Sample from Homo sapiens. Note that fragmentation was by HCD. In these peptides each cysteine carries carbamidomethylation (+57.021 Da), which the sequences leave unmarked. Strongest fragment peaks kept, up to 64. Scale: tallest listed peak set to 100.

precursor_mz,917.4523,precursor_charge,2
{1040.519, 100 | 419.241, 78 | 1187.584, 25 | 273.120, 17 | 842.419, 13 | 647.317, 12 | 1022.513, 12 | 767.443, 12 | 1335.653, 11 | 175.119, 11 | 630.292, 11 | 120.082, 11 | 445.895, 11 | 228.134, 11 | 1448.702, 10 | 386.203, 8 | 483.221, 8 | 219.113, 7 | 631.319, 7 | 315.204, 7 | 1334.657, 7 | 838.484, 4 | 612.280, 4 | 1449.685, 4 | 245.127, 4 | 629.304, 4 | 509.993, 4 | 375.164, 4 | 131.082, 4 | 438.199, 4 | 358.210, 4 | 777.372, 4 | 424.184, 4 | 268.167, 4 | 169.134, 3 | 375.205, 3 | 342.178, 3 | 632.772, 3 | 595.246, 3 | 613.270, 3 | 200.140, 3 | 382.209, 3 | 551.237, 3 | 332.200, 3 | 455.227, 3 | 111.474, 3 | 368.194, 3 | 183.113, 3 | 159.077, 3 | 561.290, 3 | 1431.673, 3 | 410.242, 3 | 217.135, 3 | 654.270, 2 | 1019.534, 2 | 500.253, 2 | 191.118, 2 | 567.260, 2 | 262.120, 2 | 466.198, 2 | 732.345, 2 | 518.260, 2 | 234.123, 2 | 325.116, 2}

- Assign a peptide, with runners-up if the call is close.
  SANLNFFPTPNPDPFR
P(correct): 0.99

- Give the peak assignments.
  175.119 is y(1)+, 419.241 is y(3)+, 631.319 is y(5)+, 842.419 is y(7)+, 1040.519 is y(9)+, 1187.584 is y(10)+, 1334.657 is y(11)+, 1448.702 is y(12)+, 159.077 is b(2)+, 273.120 is b(3)+, 386.203 is b(4)+, 500.253 is b(5)+, 647.317 is b(6)+, 1022.513 is y(9)-H2O+, 1431.673 is y(12)-NH3+, 368.194 is b(4)-H2O+, 483.221 is b(5)-NH3+, 629.304 is b(6)-H2O+, 630.292 is b(6)-NH3+, 131.082 is a(2)+, 245.127 is a(3)+, 358.210 is a(4)+, 200.140 is internal NL-CO, 228.134 is internal NL, 234.123 is internal NF-CO, 262.120 is internal NF, 342.178 is internal NLN, 375.205 is internal LNF, 424.184 is internal PNPD, 120.082 is imm F, 1335.653 is y(11)+ M+1

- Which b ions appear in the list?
  b2, b3, b4, b5 and b6.

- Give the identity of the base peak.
  mz=1040.519; ion=y(9)+; description=the last 9 residues (PTPNPDPFR), charge 1+

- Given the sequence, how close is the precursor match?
  The calculated m/z comes out at 917.4496, for an error of +3.0 ppm.

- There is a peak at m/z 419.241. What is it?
  Assignment for m/z 419.241: y(3)+, i.e. the last 3 residues (PFR), charge 1+.